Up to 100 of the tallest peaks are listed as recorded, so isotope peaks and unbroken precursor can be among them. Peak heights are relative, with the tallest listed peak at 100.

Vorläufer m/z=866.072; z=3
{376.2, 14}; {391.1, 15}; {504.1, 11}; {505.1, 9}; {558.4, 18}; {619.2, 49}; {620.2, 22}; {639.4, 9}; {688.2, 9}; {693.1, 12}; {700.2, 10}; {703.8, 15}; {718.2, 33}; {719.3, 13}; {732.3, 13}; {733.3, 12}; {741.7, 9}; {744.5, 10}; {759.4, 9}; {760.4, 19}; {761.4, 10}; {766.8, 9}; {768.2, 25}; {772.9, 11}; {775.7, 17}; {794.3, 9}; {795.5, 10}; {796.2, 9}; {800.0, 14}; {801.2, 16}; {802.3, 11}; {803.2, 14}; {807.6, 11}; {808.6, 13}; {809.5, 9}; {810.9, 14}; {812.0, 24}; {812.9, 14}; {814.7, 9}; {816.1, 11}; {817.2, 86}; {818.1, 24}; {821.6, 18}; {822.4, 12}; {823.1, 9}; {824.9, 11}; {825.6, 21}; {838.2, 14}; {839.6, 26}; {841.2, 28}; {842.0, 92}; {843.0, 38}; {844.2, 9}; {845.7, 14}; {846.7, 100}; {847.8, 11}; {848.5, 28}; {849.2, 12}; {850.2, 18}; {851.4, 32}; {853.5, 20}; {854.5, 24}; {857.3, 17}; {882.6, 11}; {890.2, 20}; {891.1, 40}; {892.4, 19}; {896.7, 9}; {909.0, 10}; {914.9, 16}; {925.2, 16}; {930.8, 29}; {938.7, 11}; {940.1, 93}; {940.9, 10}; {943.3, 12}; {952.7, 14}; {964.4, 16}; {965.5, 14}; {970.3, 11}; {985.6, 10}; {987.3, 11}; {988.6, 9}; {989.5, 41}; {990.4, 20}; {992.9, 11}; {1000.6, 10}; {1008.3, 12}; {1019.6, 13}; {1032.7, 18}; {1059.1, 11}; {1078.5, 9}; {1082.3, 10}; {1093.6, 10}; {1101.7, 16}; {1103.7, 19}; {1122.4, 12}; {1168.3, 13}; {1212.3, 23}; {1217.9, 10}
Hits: no peptide assigned
Measured neutral mass: 2595.194 Da

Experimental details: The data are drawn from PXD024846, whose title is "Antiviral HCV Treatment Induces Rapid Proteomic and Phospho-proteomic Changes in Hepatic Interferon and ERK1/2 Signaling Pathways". Sample organism: Homo sapiens. Sample conditions: material: liver biopsy; clinical group: chronic hepatitis C virus infection; treatment: before and after direct-acting antiviral therapy mixed in TMT plex. Which instrument? Orbitrap Fusion. Fragment tolerance: 0.5 m/z.